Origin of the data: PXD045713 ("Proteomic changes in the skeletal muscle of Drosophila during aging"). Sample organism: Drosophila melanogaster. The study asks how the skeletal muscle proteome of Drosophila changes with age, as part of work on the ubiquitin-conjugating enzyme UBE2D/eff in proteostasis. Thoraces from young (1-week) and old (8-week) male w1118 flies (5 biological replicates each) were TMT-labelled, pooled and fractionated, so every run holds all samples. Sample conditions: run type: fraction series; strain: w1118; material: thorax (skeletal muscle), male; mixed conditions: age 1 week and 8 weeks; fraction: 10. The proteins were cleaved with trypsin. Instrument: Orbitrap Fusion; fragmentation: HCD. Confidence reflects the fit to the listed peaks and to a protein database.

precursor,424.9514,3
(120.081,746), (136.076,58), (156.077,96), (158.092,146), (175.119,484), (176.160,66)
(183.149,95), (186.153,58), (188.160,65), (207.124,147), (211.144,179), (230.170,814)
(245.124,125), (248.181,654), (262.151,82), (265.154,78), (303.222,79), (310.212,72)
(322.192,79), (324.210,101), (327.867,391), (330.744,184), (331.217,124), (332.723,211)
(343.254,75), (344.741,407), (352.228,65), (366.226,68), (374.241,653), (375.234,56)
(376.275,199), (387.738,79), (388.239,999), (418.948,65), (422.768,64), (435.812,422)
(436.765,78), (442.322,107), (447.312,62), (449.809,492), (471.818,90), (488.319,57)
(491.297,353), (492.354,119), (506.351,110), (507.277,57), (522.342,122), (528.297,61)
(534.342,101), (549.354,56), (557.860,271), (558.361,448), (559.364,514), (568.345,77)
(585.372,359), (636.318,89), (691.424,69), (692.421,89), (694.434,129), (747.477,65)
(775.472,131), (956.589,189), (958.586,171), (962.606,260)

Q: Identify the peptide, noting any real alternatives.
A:
1) (+229.16)-TK(+229.16)PLISR: 99%

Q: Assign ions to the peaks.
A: 175.119: y(1); 262.151: y(2); 375.234: y(3); 488.319: y(4); 585.372: y(5); 471.818: y(6)++; 331.217: b(1); 344.741: b(2)++; 449.809: b(4)++; 506.351: b(5)++; 158.092: y(1)-NH3; 245.124: y(2)-NH3; 568.345: y(5)-NH3; 303.222: a(1); 418.948: parent-H2O+++; 230.170: whole tag

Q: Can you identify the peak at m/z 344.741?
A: Assignment for m/z 344.741: b(2)++, i.e. the first 2 residues (TK), charge 2+.

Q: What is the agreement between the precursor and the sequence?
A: Since the calculated m/z is 424.9516, the error works out to -0.6 ppm.